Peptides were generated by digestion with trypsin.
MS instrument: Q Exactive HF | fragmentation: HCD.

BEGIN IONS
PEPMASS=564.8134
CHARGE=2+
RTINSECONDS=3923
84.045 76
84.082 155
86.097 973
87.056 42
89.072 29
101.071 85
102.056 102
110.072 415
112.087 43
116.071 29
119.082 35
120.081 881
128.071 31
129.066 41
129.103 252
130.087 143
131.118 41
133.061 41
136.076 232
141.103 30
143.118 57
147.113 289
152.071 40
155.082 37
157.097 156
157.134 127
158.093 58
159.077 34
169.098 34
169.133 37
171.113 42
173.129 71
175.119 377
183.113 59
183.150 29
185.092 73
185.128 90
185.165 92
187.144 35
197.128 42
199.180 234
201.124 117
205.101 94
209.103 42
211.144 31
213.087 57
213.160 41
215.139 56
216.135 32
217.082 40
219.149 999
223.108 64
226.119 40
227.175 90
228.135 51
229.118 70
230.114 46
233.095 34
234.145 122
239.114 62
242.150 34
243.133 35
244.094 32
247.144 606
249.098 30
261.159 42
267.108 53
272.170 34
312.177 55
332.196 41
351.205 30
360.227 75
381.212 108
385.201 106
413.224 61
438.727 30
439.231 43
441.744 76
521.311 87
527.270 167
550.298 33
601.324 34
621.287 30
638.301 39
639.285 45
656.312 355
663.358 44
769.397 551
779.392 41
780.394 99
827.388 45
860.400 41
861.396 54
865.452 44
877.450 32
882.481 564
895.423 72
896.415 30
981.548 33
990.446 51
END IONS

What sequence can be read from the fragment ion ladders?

The neutral mass is 1127.612 Da for the 2+ precursor at m/z 564.8134.

The y series is read from the C-terminus and starts from water plus a proton (19.018):
y1 175.119: +156.101 = R
y2 312.177: +137.058 = H
y3 413.224: +101.047 = T
y4 527.270: +114.046 = N
y5 656.312: +129.042 = E
y6 769.397: +113.085 = L/I
y7 882.481: +113.084 = L/I
y8 981.548: +99.067 = V
Delta mass, final y ion to intact peptide (MH+): 147.07 = F

b ladder, read from the N-terminal end, beginning with a proton (1.007):
b2 247.144: +246.137 = perhaps F + V (order unknown)
b3 360.227: +113.083 = L/I

Match = FVILENTHR, mass (calc.) = 1127.609 Da. These steps cannot tell L from I.

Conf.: 99%
Labelled peaks:
175.12 y1
312.18 y2
413.22 y3
527.27 y4
656.31 y5
769.40 y6
385.20 y6++
882.48 y7
441.74 y7++
981.55 y8
247.14 b2
360.23 b3
158.09 y1-NH3
638.30 y5-H2O
639.29 y5-NH3
865.45 y7-NH3
219.15 a2
185.17 internal-VI-CO
199.18 internal-IL-CO
213.16 internal-VI
215.14 internal-LE-CO
227.18 internal-IL
239.11 internal-TH
243.13 internal-LE
244.09 internal-EN
84.05 imm. E-H2O
86.10 imm. L/I
87.06 imm. N
102.06 imm. E
110.07 imm. H
112.09 imm. R-NH3
120.08 imm. F